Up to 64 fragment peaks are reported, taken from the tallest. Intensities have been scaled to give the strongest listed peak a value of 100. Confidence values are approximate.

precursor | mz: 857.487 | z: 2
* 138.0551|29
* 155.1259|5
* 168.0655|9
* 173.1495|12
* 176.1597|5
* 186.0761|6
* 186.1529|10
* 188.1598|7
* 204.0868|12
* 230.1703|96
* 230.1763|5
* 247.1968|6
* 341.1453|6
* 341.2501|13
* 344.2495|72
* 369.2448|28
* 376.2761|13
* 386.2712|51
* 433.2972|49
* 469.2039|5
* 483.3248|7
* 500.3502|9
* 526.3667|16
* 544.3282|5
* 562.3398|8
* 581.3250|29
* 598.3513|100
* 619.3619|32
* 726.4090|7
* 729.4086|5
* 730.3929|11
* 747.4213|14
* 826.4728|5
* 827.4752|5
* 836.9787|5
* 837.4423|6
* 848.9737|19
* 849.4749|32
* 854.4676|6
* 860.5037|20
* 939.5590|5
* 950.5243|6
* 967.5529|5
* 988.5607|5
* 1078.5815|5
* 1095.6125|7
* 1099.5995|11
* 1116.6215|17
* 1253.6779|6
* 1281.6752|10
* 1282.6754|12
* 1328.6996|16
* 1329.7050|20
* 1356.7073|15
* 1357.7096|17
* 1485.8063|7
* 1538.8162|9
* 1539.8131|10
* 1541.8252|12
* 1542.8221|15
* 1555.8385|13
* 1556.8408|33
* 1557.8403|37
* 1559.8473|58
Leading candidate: [+229.1629]-RPDQQLQGEGK[+229.1629] (confidence 0.99)
Mods: a TMT 6/10/11-plex tag on the N-terminus and a TMT 6/10/11-plex tag on K11
Elemental formula: C67[13C]8H126N20[15N]2O23
Theoretical neutral mass: 1712.9575 Da
Bond coverage: 10 of 10
Protein match: SERPINE1 mRNA-binding protein 1 (SERBP1, Q8NC51)
Location: 112-122
Taxon: Homo sapiens
Measured neutral mass: 1712.959 Da
Annotated peaks:
598.3513 b3
230.1703 tag ion
386.2712 b1
433.2972 y2
849.4749 precursor-17^2+ isotope
619.3619 y4
581.3250 b3-17
860.5037 y6
1329.7050 y10 isotope
848.9737 precursor-17^2+
1116.6215 y8
1328.6996 y10
747.4213 y5
376.2761 y1
1282.6754 b9 isotope
1099.5995 y8-17
730.3929 y5-17
1281.6752 b9
562.3398 y3
1095.6125 b7
726.4090 b4
483.3248 b2
1253.6779 a9
837.4423 b5-17
854.4676 b5
341.1453 int. PDQ
950.5243 b6-17
1078.5815 b7-17
469.2039 int. PDQQ
988.5607 y7
826.4728 a5
544.3282 y3-18
967.5529 b6
939.5590 a6
729.4086 y5-18

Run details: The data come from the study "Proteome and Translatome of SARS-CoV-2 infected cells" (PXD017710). Taxon: Homo sapiens. Recorded for this sample: run type: fraction series; material: cells; fraction: 4. The proteins underwent trypsin digestion. Peptides were fragmented with HCD and the spectra were recorded on Q Exactive HF.